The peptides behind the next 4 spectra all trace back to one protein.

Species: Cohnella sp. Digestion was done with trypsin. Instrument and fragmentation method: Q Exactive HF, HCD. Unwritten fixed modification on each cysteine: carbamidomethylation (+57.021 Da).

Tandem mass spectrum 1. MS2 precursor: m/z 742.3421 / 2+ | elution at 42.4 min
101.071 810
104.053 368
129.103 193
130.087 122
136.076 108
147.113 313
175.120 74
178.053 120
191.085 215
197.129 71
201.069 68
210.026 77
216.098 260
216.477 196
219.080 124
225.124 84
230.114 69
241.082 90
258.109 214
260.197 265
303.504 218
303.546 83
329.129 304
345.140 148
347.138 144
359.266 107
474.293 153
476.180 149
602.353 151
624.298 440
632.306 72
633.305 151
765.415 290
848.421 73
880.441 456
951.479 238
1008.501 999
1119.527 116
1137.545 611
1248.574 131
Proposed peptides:
  MSQEGADYQDVLK - confident
Assignments:
1008.501  y9
101.071  Imm-Q
1137.545  y10
880.441  y7
624.298  y11-H2O++
104.053  Imm-M
147.113  y1
329.129  b3-H2O
765.415  y6
260.197  y2
216.098  int(SQ)
951.479  y8
191.085  a2
258.109  int(QE)
129.103  y1-H2O
474.293  y4
602.353  y5
633.305  y11++
476.180  b4
345.140  int(SQE)
347.138  b3
1248.574  y11-NH3
219.080  b2
130.087  y1-NH3
1119.527  y10-H2O
136.076  Imm-Y
359.266  y3
230.114  int(QE-CO)
201.069  b2-H2O

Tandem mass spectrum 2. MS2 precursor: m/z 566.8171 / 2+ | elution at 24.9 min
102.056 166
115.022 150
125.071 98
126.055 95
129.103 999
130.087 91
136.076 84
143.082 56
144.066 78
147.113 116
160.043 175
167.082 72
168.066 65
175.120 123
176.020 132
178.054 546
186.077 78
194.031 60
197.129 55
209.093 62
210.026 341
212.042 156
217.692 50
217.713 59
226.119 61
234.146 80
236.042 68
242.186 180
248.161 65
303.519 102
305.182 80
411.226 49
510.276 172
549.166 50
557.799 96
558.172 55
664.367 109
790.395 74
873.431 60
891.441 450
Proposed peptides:
  LKTDEQIASK - confident
Assignments:
129.103  y1-H2O
891.441  y8
242.186  b2
510.276  y9++
102.056  Imm-E
147.113  y1
130.087  y1-NH3
305.182  y3
234.146  y2
790.395  y7
873.431  y8-H2O

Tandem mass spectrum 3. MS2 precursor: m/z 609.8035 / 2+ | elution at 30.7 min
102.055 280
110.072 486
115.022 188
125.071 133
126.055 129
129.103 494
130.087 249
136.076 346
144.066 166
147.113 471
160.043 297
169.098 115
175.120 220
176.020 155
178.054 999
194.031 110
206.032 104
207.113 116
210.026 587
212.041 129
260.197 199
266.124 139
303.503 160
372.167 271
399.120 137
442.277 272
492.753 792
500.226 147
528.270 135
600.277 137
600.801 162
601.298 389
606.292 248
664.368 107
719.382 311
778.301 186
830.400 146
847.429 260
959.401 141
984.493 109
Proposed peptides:
  YAHQLGCEIK - confident
Assignments:
492.753  y8++
129.103  y1-H2O
110.072  Imm-H
147.113  y1
136.076  Imm-Y
719.382  y6
102.055  Imm-E
372.167  b3
847.429  y7
130.087  y1-NH3
606.292  y5
260.197  y2
600.801  parent-H2O++
500.226  b4
959.401  b8
266.124  int(HQ)
528.270  y9++
207.113  a2
984.493  y8

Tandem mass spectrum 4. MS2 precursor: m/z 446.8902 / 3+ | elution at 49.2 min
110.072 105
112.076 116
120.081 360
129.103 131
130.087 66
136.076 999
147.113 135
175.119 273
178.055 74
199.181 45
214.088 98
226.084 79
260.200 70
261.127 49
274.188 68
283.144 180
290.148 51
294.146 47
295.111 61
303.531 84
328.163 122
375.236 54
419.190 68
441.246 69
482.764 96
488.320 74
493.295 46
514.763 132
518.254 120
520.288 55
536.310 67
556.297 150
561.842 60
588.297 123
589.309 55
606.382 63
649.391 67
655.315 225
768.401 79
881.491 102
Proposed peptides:
  YFM[+15.9949]LLHVEDR - confident
Assignments:
136.076  Imm-Y
120.081  Imm-F
175.119  y1
655.315  y5
283.144  a2
556.297  y9-CH4SO++
514.763  y8++
588.297  y9++
328.163  y5++
518.254  y4
110.072  Imm-H
881.491  y7
482.764  y8-CH4SO++
768.401  y6
441.246  y7++
419.190  y3
295.111  int(FM[+15.9949])
290.148  y2
261.127  int(M[+15.9949]L)

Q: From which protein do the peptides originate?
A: Homoserine dehydrogenase (KB449_07850, A0ABT6TDU3, Cohnella hashimotonis).

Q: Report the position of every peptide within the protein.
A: MSQEGADYQDVLK (169-181), YAHQLGCEIK (238-247), LKTDEQIASK (339-348), YFMLLHVEDR (349-358).

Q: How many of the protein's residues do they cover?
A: Out of 428 residues, 43; that is 10%.